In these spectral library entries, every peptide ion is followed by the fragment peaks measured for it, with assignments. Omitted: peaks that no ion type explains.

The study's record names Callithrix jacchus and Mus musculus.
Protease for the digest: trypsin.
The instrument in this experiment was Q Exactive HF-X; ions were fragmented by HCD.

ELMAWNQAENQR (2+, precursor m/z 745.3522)
| 104.053 | 57 | = Imm-M
| 159.092 | 43 | = Imm-W
| 175.119 | 69 | = y1
| 200.103 | 15 | = int QA
| 215.139 | 73 | = a2
| 225.122 | 14 | = b2-H2O
| 243.133 | 85 | = b2
| 258.122 | 12 | = int AW
| 303.174 | 13 | = y2
| 356.164 | 53 | = b3-H2O
| 374.173 | 28 | = b3
| 417.221 | 28 | = y3
| 427.199 | 15 | = b4-H2O
| 445.210 | 11 | = b4
| 546.259 | 25 | = y4
| 617.302 | 48 | = y5
| 842.372 | 23 | = y7-NH3
| 859.400 | 100 | = y7
| 1045.478 | 63 | = y8
| 1116.517 | 45 | = y9
| 1247.548 | 21 | = y10
ID confidence: good, 90%

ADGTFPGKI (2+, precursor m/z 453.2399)
| 70.066 | 16 | = Imm-P
| 84.081 | 9 | = Imm-K-NH3
| 86.097 | 100 | = Imm-L/I
| 120.081 | 32 | = Imm-F
| 132.102 | 35 | = y1
| 159.077 | 38 | = a2
| 186.123 | 21 | = int GK
| 187.071 | 46 | = b2
| 244.093 | 7 | = b3
| 260.197 | 14 | = y2
| 283.175 | 54 | = int PGK
| 317.218 | 11 | = y3
| 327.129 | 14 | = b4-H2O
| 414.270 | 68 | = y4
ID confidence: firm, 99%

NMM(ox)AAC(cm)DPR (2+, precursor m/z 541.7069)
| 88.040 | 7 | = Imm-D
| 104.053 | 4 | = Imm-M
| 112.087 | 3 | = Imm-R-NH3
| 158.092 | 3 | = y1-NH3
| 175.119 | 20 | = y1
| 218.095 | 9 | = a2
| 246.087 | 4 | = b2
| 255.145 | 3 | = y2-NH3
| 272.171 | 100 | = y2
| 290.116 | 3 | = int M(ox)AA
| 329.128 | 3 | = b3-CH4SO
| 393.125 | 6 | = b3
| 619.253 | 4 | = y5
| 690.284 | 5 | = y6
| 837.317 | 3 | = y7
ID confidence: firm, 99%